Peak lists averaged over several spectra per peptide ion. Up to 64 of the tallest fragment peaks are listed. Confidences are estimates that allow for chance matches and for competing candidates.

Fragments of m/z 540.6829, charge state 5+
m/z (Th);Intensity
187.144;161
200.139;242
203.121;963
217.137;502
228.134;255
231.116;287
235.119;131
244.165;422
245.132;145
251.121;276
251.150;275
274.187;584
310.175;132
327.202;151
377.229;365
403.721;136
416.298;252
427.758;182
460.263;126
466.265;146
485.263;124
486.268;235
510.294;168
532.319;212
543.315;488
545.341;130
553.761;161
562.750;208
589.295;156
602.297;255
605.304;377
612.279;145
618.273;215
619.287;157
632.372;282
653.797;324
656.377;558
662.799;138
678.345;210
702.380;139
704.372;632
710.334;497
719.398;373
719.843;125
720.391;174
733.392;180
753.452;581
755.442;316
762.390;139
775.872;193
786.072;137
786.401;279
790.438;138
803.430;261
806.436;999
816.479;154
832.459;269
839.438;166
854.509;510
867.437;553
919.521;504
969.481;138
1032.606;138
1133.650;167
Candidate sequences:
* VMLAESMRPEHEGVTILSSSELRK, probability 99%
Elemental formula: C114H195N33O38S2 | Intensity explained: 35% | Bonds covered: 12 of 23 | Protein match: Putative NAD(P)-binding protein YraR (yraR, P45469) | Position in protein: 185-208 | Stretches of unproven order: E5-V14, L22-K24
Explained peaks: y_7+ 806.436 | a_2+ 203.121 | y_23+++ 867.437 | y_8+ 919.521 | y_6+ 719.398 | b_2+ 231.116 | y_5+ 632.372 | y_21+++ M+1 786.401 | y_3+ 416.298 | y_3-NH3++ 200.139 | internal SELR 486.268 | y_6+ M+1 720.391 | y_10+ 1133.650 | y_6-NH3+ 702.380 | y_20+++ 762.390 | y_9+ 1032.606 | y_21+++ 786.072 | y_7++ 403.721 | y_4+ 545.341 | y_8++ 460.263

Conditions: Origin (species): Escherichia coli. Peptides were fragmented with HCD.